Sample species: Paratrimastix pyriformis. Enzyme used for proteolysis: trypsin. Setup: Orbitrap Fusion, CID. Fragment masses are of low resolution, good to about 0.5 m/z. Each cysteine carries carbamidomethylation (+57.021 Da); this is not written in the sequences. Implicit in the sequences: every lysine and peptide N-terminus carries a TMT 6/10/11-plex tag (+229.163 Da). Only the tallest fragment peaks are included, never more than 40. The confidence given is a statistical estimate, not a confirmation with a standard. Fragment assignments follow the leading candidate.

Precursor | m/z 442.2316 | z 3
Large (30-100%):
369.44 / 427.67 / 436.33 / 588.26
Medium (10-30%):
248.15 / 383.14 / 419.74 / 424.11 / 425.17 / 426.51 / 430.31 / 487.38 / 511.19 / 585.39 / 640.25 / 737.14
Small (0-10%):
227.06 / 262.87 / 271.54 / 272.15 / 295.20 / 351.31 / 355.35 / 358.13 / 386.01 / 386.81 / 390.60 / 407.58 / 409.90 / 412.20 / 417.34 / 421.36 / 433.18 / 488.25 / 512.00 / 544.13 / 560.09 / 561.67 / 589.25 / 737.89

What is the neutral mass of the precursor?
First m/z − 1.00728, then × 3: 1323.673 Da.

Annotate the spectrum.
{"b1": 358.13, "y6 2+": 369.44, "y3": 383.14, "b5 2+": 407.58, "y7 2+": 419.74, "p-H2O 3+": 436.33, "y4": 511.19, "y4 isotope": 512.00, "b3": 588.26, "b3 isotope": 589.25, "y5": 640.25}

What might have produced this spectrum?
QETPEQAHR - confident

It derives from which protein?
Histidine ammonia-lyase (PAPYR_117, A0ABQ8UWS1), residues 947 to 955.

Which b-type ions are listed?
b1, b3 and b5.